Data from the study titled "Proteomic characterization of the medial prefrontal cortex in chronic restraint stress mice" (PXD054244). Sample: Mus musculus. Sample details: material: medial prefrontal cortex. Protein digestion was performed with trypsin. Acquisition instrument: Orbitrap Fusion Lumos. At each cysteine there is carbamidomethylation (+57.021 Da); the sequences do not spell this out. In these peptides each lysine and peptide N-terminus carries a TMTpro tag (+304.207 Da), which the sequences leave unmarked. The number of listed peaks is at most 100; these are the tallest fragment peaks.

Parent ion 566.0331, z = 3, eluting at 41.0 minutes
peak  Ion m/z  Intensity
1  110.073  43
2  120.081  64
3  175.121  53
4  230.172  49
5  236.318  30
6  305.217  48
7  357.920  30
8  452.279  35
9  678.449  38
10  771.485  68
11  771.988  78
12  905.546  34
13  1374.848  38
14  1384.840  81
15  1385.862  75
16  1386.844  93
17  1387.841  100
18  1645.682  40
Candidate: FLILNPSKR, 99%
Mods: only the fixed ones | Explained intensity: 22% | Bond coverage: 4 of 8 | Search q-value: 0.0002 | Species: Mus musculus | Precursor neutral mass: 1695.077 Da | Order not shown by the fragments: N5-K8
Annotated peaks: 120.081: imm. F; 175.121: y1; 452.279: b1; 678.449: b3; 905.546: y5